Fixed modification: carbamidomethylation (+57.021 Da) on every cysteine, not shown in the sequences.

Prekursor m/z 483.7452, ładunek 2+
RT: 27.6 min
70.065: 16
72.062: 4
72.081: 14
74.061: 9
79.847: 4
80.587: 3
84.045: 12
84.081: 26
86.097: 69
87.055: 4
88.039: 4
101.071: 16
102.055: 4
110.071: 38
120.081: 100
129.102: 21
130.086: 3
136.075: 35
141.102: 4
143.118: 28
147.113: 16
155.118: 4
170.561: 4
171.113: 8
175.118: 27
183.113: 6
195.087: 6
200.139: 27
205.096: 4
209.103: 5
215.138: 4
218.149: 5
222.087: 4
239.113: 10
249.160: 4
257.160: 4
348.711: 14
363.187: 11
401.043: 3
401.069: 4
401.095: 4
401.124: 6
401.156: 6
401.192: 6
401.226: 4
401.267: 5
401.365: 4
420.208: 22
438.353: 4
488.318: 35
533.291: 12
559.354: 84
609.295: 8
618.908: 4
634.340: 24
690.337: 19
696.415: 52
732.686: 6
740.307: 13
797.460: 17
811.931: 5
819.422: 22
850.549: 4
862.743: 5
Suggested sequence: FGQTLGSEK - firm
Elemental formula: C42H67N11O15
Monoisotopic mass: 965.4818 Da
Bonds covered: 7 of 8
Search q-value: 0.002
From protein: Signal recognition particle subunit SRP68 (G4VPU6)
Organism: Schistosoma mansoni
Observed mass: 965.476 Da
Assignments: imm T = 74.06 | imm E-H2O = 84.05 | imm K-NH3 = 84.08 | imm L/I = 86.10 | imm Q = 101.07 | imm E = 102.06 | imm F = 120.08 | y1-H2O = 129.10 | y1-NH3 = 130.09 | y1 = 147.11 | b2 = 205.10 | y3 = 363.19 | y4 = 420.21 | y5 = 533.29 | y6 = 634.34 | y8 = 819.42
Likely interfering peptide: GLTHATLVR, 2+, precursor 484.29. Ions: b2 = 171.11 | y1 = 175.12 | y4 = 488.32 | y5 = 559.35 | y6 = 696.42 | y7 = 797.46

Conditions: The sample was obtained from Schistosoma mansoni. Recorded for this sample: material: esophageal fragment of adult worm; time: adult, 45 days after mouse infection. Digestion was done with trypsin. Mass spectrometer: Q Exactive HF.